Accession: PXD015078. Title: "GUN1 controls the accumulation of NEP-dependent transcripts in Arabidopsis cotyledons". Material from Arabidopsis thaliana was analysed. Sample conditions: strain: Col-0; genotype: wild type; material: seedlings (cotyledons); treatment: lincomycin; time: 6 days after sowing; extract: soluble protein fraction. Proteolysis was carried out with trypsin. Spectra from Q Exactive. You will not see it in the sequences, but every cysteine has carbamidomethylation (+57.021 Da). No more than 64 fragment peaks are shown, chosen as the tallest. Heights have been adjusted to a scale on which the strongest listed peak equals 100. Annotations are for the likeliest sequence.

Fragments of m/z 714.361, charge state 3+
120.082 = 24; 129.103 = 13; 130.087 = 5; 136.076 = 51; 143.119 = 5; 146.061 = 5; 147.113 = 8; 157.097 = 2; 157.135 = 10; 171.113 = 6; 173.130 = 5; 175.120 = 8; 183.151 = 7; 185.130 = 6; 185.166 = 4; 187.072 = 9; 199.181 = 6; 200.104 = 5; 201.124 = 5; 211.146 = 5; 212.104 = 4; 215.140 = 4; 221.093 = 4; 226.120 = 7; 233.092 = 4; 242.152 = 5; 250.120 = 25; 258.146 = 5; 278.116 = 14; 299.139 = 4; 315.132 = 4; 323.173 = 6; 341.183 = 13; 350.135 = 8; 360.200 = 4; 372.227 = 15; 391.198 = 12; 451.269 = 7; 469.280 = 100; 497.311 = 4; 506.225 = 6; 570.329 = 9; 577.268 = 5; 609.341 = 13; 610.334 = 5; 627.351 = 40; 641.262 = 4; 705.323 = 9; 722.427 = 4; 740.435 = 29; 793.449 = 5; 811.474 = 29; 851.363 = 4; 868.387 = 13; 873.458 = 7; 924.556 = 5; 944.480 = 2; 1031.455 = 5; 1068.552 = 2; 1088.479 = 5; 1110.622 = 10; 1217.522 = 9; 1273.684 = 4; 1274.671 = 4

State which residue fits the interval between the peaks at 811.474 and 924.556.
The peaks are 113.082 apart, matching leucine or isoleucine (L/I) with residue mass 113.084.

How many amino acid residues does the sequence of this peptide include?
19 residues.

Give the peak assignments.
ion	m/z
y1 +K	147.11
y3 +PQ	372.23
y4 +P	469.28
y5 +T	570.33
y6 +G	627.35
y7 +I	740.44
y8 +A	811.47
y9 +I	924.56
y11 +GE	1110.62
y12 +Y	1273.68
b2 +NY	278.12
b3 +L	391.20
b4 +D	506.23
b5 +A	577.27
b6 +Q	705.32
b7 +Y	868.39
b8 +Y	1031.46
b9 +G	1088.48
b10 +E	1217.52
y1-H2O	129.10
y1-NH3	130.09
y2-NH3	258.15
y4-H2O	451.27
y6-H2O	609.34
y7-H2O	722.43
b7-NH3	851.36
a2	250.12
int(IG-CO)	143.12
int(IA-CO)	157.14
int(IG)	171.11
int(IA)	185.13
int(DA)	187.07
int(AQ)	200.10
int(YG)	221.09
int(PQ)	226.12
int(AIG)	242.15
int(DAQ)	315.13
int(PPQ)	323.17
int(YGE)	350.14
imm(Y)	136.08

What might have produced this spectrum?
NYLDAQYYGEIAIGTPPQK
Reliability: 0.99

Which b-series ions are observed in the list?
b2, b3, b4, b5, b6, b7, b8, b9 and b10.

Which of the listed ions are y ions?
y1, y3, y4, y5, y6, y7, y8, y9, y11 and y12.

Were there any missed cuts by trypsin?
No missed sites.